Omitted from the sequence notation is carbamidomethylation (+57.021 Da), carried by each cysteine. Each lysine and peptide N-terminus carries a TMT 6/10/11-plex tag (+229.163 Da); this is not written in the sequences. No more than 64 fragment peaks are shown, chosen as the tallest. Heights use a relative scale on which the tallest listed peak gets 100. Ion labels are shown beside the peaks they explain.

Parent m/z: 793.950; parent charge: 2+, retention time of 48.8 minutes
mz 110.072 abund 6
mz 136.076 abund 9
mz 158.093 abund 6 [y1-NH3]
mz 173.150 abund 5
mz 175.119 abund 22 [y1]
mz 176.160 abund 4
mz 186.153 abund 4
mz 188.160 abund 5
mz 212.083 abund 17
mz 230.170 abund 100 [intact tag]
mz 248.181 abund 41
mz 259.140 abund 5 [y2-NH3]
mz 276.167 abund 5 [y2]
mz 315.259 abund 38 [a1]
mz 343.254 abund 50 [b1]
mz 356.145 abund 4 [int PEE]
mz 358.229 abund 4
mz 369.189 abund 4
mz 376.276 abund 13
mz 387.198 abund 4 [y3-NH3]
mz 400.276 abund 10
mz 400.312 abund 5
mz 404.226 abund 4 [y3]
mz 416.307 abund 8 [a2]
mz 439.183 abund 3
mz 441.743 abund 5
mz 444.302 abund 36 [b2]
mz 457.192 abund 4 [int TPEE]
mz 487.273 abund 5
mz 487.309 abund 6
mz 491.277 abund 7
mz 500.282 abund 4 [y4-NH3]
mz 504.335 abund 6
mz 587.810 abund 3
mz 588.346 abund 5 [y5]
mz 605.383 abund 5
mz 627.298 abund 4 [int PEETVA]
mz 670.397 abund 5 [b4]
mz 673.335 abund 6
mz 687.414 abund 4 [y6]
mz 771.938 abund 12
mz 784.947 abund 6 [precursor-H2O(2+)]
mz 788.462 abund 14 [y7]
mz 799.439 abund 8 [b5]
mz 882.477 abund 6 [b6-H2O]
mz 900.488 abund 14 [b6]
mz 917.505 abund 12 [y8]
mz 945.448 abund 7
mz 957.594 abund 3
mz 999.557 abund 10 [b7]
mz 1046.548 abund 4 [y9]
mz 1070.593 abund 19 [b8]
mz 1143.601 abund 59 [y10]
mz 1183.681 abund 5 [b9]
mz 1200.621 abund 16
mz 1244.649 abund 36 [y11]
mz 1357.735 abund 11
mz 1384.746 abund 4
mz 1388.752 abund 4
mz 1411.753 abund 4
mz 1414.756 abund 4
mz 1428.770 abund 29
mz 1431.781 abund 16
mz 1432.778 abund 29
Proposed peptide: ITPEETVAIQTR
Confidence: confident, 99%
Formula: C66[13C]4H120N17[15N]O23; Theoretical neutral mass: 1585.8878 Da; Explained intensity: 62%; Backbone bonds with an ion: 11 of 11; Precursor neutral mass: 1585.885 Da

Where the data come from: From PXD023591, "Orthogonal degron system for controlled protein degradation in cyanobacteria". The specimen is from Synechococcus elongatus PCC 7942 = FACHB-805. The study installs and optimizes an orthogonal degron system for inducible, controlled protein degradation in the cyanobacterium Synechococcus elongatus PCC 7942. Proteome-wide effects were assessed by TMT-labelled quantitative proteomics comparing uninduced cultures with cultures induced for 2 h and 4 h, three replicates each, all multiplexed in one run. Conditions of this sample: strain: PCC 7942; method: TMT labelling, nanoLC-MS/MS Q Exactive HF-X, HCD DDA; mixed conditions: uninduced, 2 h induced, 4 h induced degron system (3 replicates each). Digestion of the proteins employed trypsin.